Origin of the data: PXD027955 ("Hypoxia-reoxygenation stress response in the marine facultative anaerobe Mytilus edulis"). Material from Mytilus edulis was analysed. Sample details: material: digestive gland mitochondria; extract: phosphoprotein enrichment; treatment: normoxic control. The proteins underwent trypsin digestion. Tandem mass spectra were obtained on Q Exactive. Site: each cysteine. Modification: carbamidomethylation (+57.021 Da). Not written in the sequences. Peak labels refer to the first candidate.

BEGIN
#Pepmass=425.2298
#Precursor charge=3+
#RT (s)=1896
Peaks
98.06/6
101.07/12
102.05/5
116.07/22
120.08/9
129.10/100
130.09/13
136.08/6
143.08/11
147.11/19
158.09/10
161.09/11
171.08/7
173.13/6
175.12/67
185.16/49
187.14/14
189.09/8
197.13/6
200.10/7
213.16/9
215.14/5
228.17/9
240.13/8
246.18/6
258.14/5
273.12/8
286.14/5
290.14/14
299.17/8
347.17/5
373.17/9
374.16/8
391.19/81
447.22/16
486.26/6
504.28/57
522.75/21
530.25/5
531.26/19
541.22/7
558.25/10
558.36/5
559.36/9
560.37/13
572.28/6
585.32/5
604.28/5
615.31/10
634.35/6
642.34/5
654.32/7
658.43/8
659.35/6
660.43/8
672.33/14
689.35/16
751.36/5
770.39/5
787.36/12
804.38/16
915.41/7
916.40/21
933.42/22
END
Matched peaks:
Imm-Q: 101.07
Imm-E: 102.05
y1-17: 158.09
y1: 175.12
a2: 185.16
internal LT-28: 187.14
internal LT-18: 197.13
b2: 213.16
internal LT: 215.14
internal VK: 228.17
internal KE-18: 240.13
internal KE: 258.14
y2-17: 273.12
y2: 290.14
internal GQL: 299.17
internal KED: 373.17
y3-17: 374.16
y3: 391.19
y4-18: 486.26
y4: 504.28
y9-17^2+: 522.75
y9^2+: 531.26
y10-17^2+: 572.28
b5: 585.32
y5-17: 615.31
b6: 642.34
y6-17: 672.33
y6: 689.35
b7: 770.39
y7-17: 787.36
y7: 804.38
y8-18: 915.41
y8-17: 916.40
y8: 933.42
Match: LVKEDGQLTDR (0.99)
PTMs: none | Formula: C53H92N16O20 | Monoisotopic mass: 1272.6674 Da | Precursor mass error: +0.1 ppm | Share of listed intensity explained: 62% | Bonds covered: 9 of 10 | Neutral mass: 1272.668 Da | Order taken from the database: L1-V2